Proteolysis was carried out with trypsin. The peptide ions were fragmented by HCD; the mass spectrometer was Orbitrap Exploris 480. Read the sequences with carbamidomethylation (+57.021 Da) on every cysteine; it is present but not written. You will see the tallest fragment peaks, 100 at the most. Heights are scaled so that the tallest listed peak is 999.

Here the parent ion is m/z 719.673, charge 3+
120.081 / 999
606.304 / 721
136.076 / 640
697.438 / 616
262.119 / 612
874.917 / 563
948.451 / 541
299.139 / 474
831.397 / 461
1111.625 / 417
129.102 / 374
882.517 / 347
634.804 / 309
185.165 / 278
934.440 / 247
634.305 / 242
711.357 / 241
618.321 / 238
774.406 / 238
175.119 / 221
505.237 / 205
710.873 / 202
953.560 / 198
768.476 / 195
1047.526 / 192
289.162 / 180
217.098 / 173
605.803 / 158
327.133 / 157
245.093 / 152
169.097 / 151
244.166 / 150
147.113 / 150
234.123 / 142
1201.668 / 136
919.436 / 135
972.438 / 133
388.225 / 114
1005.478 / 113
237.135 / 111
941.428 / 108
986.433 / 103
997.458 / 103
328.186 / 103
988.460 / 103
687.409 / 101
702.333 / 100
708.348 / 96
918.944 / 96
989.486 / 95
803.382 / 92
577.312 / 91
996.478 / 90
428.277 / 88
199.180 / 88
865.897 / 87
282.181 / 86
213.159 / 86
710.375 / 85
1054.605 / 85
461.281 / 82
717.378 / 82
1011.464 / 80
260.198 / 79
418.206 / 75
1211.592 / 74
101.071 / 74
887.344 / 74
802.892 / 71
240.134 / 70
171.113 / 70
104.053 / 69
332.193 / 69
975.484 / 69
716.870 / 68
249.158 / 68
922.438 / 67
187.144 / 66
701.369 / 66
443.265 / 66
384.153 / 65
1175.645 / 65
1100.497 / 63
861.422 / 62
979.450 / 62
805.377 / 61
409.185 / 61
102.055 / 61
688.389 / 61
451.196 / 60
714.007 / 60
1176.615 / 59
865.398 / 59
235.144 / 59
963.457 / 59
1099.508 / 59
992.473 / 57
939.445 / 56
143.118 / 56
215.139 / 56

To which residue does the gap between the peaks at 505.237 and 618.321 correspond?
For a gap of 113.084, the match is leucine or isoleucine (L/I), with residue mass 113.084.

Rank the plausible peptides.
* FNFSGGDQEKLCGVLSGGER, firm, 99%

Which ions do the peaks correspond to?
imm F 120.081, b2 262.119, y17(2+) 874.917, y18(2+) 948.451, y16(2+) 831.397, y9 934.440, y6 618.321, y8 774.406, y1 175.119, y5 505.237, y10 1047.526, b2-17 245.093, a2 234.123, y19(2+) 1005.478, y13-17(2+) 708.348, y19-18(2+) 996.478, y17-18(2+) 865.897, y7 717.378, y4 418.206, imm Q 101.071, y15(2+) 802.892, y13(2+) 716.870, b3 409.185, imm E 102.055, precursor-17(3+) 714.007, y18-18(2+) 939.445

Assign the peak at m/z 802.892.
That peak, m/z 802.892, is y15(2+): the last 15 residues (GDQEKLCGVLSGGER), charge 2+.

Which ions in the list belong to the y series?
y1, y4, y5, y6, y7, y8, y9, y10, y13, y15, y16, y17, y18 and y19.

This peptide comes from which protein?
Energy-dependent translational throttle protein EttA (ettA, A0A6N2RKV7, Bacteroides intestinalis), residues 442 to 461; the same sequence is also encoded elsewhere (other genes: 1).

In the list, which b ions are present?
b2 and b3.